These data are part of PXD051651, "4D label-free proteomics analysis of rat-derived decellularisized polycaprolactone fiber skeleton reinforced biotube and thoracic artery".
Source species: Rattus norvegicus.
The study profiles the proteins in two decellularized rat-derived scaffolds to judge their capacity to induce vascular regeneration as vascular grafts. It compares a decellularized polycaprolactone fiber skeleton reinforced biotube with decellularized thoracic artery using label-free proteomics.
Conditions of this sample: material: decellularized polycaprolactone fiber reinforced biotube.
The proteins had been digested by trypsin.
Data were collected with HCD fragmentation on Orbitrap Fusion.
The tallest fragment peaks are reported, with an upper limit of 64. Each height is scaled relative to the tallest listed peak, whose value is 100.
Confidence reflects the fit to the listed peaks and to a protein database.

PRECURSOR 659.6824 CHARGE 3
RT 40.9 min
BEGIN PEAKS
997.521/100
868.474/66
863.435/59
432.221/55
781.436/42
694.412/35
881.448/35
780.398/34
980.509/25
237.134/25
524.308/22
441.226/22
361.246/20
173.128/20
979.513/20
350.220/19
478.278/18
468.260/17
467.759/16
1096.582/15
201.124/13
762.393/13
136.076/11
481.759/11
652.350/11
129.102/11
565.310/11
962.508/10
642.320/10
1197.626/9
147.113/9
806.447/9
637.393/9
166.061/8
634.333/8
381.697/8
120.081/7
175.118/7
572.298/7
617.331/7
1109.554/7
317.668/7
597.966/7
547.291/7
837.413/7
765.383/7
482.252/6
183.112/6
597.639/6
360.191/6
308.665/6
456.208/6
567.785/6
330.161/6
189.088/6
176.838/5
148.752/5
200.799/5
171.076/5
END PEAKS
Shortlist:
* VHIQSSQTVESSGLYTLK	0.99
Mods: none
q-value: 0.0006
Protein's organism: Rattus norvegicus
Order taken from the database: V1-H2, T16-L17
Peak labels: 129.102 (y1-H2O), 136.076 (Y immonium), 147.113 (y1), 173.128 (internal-TV-CO), 183.112 (internal-TV-H2O), 201.124 (internal-TV), 237.134 (b2), 317.668 (b6-H2O++), 350.220 (b3), 361.246 (y3), 381.697 (b7-H2O++), 432.221 (b8-H2O++), 441.226 (b8++), 478.278 (b4), 481.759 (b9-H2O++), 482.252 (b9-NH3++), 524.308 (y4), 547.291 (b5-H2O), 565.310 (b5), 634.333 (b6-H2O), 637.393 (y5), 642.320 (b12++), 652.350 (b6), 694.412 (y6), 762.393 (b7-H2O), 780.398 (b7), 781.436 (y7), 863.435 (b8-H2O), 868.474 (y8), 881.448 (b8), 962.508 (b9-H2O), 979.513 (y9-H2O), 980.509 (b9), 997.521 (y9), 1096.582 (y10), 1109.554 (b10), 1197.626 (y11)